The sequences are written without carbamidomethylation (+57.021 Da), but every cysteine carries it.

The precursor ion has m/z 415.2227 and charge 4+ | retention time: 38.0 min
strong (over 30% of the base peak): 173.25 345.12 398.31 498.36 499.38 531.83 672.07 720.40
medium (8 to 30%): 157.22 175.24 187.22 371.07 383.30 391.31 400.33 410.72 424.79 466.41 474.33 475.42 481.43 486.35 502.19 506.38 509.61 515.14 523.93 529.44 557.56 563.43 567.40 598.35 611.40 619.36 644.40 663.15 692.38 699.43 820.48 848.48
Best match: TTICGKGLGATVTGGHK
Match confidence: 90%
Mods: only the fixed ones
Molecular formula: C69H120N22O23S
Calculated monoisotopic mass: 1656.8617 Da
Error: -0.0 ppm
Cleavages seen: 6 of 16
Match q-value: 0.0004
From protein: Myelin proteolipid protein isoform X1 (PLP1, A0ABM5EVG8)
Protein's organism: Pogona vitticeps
Measured neutral mass: 1656.862 Da
Order not shown by the fragments: T1-I3, C4-G5, K6-A10, G14-K17
Fragment ions:
a(2)	175.24
y(4)	398.31
y(5)	499.38
y(12)^2	563.43
y(6)	598.35
b(6)-NH3	644.40
y(14)^2	672.07
y(7)	699.43

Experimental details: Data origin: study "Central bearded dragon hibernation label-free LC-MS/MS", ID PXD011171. The specimen is from Pogona vitticeps. Proteins were subjected to digestion with trypsin. Measured on Orbitrap Fusion Lumos. Fragments were measured at unit resolution, so match them within 0.5 m/z.